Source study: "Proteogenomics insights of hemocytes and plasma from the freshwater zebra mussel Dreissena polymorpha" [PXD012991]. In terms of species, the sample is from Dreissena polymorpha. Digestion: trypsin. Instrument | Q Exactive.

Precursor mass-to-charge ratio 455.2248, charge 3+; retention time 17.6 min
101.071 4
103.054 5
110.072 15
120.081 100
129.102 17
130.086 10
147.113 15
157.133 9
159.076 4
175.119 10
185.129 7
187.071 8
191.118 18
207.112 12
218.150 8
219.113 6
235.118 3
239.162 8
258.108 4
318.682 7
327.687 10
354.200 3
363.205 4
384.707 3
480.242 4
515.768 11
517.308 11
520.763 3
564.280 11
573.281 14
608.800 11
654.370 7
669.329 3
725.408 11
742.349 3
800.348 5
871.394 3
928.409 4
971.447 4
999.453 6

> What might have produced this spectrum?
FADAAQREEQAK, 99%

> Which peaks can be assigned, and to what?
m/z 147.113: y1
m/z 218.150: y2
m/z 515.768: y9 2+
m/z 573.281: y10 2+
m/z 608.800: y11 2+
m/z 219.113: b2
m/z 129.102: y1-H2O
m/z 130.086: y1-NH3
m/z 564.280: y10-H2O 2+
m/z 191.118: a2
m/z 159.076: int AD-CO
m/z 187.071: int AD
m/z 258.108: int EQ
m/z 101.071: imm(Q)
m/z 120.081: imm(F)

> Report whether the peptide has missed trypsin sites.
The chain stayed uncut after R7, which makes 1.

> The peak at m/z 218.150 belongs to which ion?
The ion at m/z 218.150 is y2, corresponding to the last 2 residues (AK), charge 1+.

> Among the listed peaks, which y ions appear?
y1, y2, y9, y10 and y11.